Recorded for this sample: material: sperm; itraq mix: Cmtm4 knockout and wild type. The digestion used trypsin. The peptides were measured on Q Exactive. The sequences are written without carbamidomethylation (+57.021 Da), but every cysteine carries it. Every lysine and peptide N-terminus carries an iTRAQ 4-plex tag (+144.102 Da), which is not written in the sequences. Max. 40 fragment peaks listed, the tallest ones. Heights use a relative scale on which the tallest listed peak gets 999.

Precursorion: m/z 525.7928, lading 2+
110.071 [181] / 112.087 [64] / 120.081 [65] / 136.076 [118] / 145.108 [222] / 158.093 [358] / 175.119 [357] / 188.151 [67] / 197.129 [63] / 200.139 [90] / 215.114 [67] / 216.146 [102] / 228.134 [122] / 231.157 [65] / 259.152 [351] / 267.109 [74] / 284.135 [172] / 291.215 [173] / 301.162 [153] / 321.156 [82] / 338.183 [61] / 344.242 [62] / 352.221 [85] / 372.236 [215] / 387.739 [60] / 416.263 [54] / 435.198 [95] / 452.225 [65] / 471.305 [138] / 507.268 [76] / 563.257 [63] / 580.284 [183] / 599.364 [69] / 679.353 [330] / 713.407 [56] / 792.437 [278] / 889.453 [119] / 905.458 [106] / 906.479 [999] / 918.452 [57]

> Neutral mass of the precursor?
By the relation M = (m/z − 1.00728) × 2, M is 1049.571 Da.

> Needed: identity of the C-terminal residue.
Arginine, written R.

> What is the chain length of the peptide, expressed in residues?
Peptide length = 7 residues.

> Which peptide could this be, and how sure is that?
NIVQNYR
Estimated confidence: very strong, 99%
Next best: none close

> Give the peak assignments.
| m/z | ion |
|---|---|
| 112.087 | imm R-NH3 |
| 136.076 | imm Y |
| 145.108 | tag ion |
| 158.093 | y1-NH3 |
| 175.119 | y1 |
| 200.139 | internal-VQ-CO |
| 228.134 | internal-VQ |
| 231.157 | a1 |
| 259.152 | b1 |
| 321.156 | y2-NH3 |
| 338.183 | y2 |
| 344.242 | a2 |
| 372.236 | b2 |
| 435.198 | y3-NH3 |
| 452.225 | y3 |
| 471.305 | b3 |
| 563.257 | y4-NH3 |
| 580.284 | y4 |
| 599.364 | b4 |
| 679.353 | y5 |
| 713.407 | b5 |
| 792.437 | y6 |

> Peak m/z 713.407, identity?
The annotation at m/z 713.407 is b5, which stands for the first 5 residues (NIVQN), charge 1+.

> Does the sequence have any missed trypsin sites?
Missed cleavages: none.

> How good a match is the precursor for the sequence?
The theoretical m/z is 525.7943, which gives an error of -2.8 ppm.

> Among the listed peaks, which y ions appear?
y1, y2, y3, y4, y5 and y6.